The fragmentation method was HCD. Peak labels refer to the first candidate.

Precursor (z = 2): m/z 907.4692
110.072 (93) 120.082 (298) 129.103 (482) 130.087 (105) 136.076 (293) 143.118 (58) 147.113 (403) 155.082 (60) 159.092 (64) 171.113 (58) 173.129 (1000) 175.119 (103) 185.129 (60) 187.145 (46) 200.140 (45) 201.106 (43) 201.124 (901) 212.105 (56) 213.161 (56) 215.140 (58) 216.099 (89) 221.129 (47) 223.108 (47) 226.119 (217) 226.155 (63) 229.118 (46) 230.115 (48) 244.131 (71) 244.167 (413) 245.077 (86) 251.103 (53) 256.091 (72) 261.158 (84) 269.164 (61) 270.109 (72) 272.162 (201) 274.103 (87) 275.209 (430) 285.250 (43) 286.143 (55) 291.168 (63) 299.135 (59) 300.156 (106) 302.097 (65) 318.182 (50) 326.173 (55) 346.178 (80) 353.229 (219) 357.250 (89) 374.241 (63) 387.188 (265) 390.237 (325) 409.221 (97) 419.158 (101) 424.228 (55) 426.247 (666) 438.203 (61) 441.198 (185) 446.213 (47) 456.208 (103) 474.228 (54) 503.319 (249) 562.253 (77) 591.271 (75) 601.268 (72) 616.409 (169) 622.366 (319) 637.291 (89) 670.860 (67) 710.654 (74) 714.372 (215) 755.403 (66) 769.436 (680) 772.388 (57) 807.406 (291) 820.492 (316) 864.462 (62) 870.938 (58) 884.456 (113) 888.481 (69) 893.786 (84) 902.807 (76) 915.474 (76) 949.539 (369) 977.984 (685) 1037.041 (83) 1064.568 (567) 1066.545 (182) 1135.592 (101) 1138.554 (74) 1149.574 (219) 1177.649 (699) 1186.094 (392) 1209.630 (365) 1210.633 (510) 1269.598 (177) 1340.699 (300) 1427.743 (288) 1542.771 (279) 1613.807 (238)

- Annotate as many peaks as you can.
  147.11 y1 +K, 275.21 y2 +K, 390.24 y3 +D, 503.32 y4 +L, 616.41 y5 +L, 820.49 y7 +GF, 949.54 y8 +E, 1064.57 y9 +D, 1177.65 y10 +L, 1340.70 y11 +Y, 670.86 y11^2, 1427.74 y12 +S, 714.37 y12^2, 1542.77 y13 +D, 1613.81 y14 +A, 807.41 y14^2, 201.12 b2 +SL, 272.16 b3 +A, 387.19 b4 +D, 637.29 b6 +SY, 129.10 y1-18, 130.09 y1-17, 456.21 b5-18, 173.13 a2, 244.17 a3, 185.13 LA internal, 223.11 SY-28 internal, 229.12 LD internal, 244.13 DK internal, 245.08 DE internal, 251.10 SY internal, 261.16 FL internal, 274.10 ADS internal, 300.16 LAD internal, 302.10 DEG internal, 318.18 GFL internal, 120.08 imm. F, 136.08 imm. Y

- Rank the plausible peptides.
  SLADSYLDEGFLLDKK - 0.99